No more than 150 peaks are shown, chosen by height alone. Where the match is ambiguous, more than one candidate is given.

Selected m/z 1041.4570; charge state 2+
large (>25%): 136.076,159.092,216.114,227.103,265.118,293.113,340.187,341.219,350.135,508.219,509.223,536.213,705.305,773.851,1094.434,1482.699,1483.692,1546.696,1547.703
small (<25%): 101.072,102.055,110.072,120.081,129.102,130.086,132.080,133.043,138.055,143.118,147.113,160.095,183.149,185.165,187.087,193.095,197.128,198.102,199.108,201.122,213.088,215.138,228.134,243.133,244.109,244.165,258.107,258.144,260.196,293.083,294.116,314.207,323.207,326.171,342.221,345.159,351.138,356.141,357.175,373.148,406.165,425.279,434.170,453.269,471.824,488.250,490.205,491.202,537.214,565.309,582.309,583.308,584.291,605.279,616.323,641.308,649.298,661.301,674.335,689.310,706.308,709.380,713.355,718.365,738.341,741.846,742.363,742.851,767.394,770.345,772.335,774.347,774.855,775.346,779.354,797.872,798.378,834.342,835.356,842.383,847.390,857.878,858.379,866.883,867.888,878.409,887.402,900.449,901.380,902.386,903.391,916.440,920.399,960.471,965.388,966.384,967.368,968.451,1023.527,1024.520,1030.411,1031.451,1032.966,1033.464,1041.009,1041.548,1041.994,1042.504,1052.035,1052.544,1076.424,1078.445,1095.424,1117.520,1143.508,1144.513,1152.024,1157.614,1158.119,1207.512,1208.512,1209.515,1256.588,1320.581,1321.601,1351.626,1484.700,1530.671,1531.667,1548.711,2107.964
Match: YEGWPELLEMEGC[+57.0215]M[+15.9949]PPK
Confidence: near certain, 99%
Next best: none
Formula: C92H136N20O29S3; Precursor mass error: +2.4 ppm; Explained intensity: 75%; Bonds covered: 12 of 16; Measured neutral mass: 2080.899 Da
What each peak is: 147.113 (y1 +K) | 244.165 (y2 +P) | 341.219 (y3 +P) | 488.250 (y4 +M[+15.9949]) | 705.305 (y6 +GC[+57.0215]) | 834.342 (y7 +E) | 965.388 (y8 +M) | 1094.434 (y9 +E) | 1207.512 (y10 +L) | 1546.696 (y13 +PEL) | 773.851 (y13(2+)) | 866.883 (y14(2+) +W) | 293.113 (b2 +YE) | 350.135 (b3 +G) | 536.213 (b4 +W) | 1117.520 (b9) | 129.102 (y1-18) | 130.086 (y1-17) | 323.207 (y3-18) | 641.308 (y6-64) | 770.345 (y7-64) | 1076.424 (y9-18) | 1482.699 (y13-64) | 741.846 (y13-64(2+)) | 857.878 (y14-18(2+)) | 858.379 (y14-17(2+)) | 265.118 (a2) | 508.219 (a4) | 199.108 (PE-28 internal) | 215.138 (EL-28 internal) | 216.114 (GW-28 internal) | 227.103 (PE internal) | 243.133 (EL internal) | 244.109 (GW internal) | 340.187 (PEL internal) | 373.148 (EGW internal) | 453.269 (PELL internal) | 582.309 (PELLE internal) | 713.355 (PELLEM internal) | 102.055 (imm(E)) | 133.043 (imm(C(cam))) | 136.076 (imm(Y)) | 159.092 (imm(W)) | 160.095 (imm(W)+i) | 294.116 (b2+i) | 342.221 (y3+i) | 351.138 (b3+i) | 509.223 (a4+i) | 537.214 (b4+i) | 583.308 (PELLE internal+i) | 706.308 (y6+i) | 774.347 (y13(2+)+i) | 774.855 (y13(2+)+2i) | 966.384 (y8+i) | 1208.512 (y10+i) | 1209.515 (y10+2i) | 1483.692 (y13-64+i) | 1484.700 (y13-64+2i) | 1547.703 (y13+i) | 1548.711 (y13+2i)

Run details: The sample analysed here came from Homo sapiens. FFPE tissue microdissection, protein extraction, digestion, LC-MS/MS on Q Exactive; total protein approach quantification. Digestion enzyme: trypsin. Spectra were acquired by HCD fragmentation.